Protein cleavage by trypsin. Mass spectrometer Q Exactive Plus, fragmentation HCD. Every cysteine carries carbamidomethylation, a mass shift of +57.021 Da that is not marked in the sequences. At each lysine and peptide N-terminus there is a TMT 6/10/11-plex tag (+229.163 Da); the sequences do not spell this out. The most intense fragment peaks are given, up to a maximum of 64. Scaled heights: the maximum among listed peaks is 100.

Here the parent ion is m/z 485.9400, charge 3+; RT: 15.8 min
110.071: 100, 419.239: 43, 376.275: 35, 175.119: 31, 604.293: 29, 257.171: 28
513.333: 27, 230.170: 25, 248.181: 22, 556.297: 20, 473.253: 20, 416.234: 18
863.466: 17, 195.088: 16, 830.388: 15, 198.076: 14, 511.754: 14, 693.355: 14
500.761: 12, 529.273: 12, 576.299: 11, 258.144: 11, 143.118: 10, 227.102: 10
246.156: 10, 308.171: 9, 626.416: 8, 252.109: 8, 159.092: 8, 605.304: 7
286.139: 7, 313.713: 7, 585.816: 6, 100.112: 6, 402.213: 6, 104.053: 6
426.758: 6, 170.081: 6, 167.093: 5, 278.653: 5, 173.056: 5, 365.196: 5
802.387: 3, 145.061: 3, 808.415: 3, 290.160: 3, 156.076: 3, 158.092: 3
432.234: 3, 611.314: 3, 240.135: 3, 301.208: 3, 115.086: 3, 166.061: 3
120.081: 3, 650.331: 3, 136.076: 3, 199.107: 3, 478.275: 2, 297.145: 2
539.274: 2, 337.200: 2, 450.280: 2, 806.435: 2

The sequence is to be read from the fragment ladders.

Converting the precursor at m/z 485.9400 (3+) to neutral mass gives 1454.798 Da.

y series, read from the C-terminus, beginning at water plus a proton (19.018):
y1 376.275: +357.257 = K(+229.16)
y2 513.333: +137.058 = H
y3 626.416: +113.083 = L/I
From the last y ion to the whole peptide (MH+): 829.39 = a stretch that the mass alone does not identify

b ions, from the N-terminus, starting at a proton (1.007):
b1 301.208: +300.201 = A with the terminal +229.16
b2 416.234: +115.026 = a gap consistent with D
b3 473.253: +57.019 = G
b4 604.293: +131.040 = M
b6 830.388: +226.095 = a gap, perhaps E + P
Last b ion to MH+ minus water: 607.41 = a stretch that the mass alone does not identify

From these steps alone: A(115.026 Da)GM(226.095 Da)LHK. L stands for leucine or isoleucine, which have the same mass.

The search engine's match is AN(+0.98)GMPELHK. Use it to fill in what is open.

Gap 115.026 -> N(+0.98) (115.027)
Gap 226.095 -> PE (226.095)
Peptide mass: 1454.796 Da (calculated).

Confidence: 99%
Matched peaks:
| m/z | ion |
|---|---|
| 104.05 | imm(M) |
| 110.07 | imm(H) |
| 145.06 | internal N(+0.98)G-CO |
| 173.06 | internal N(+0.98)G |
| 199.11 | internal PE-CO |
| 227.10 | internal PE |
| 230.17 | tag ion |
| 257.17 | y2^2+ |
| 301.21 | b1 |
| 313.71 | y3^2+ |
| 376.28 | y1 |
| 416.23 | b2 |
| 426.76 | y5^2+ |
| 473.25 | b3 |
| 513.33 | y2 |
| 576.30 | a4 |
| 604.29 | b4 |
| 626.42 | y3 |
| 830.39 | b6 |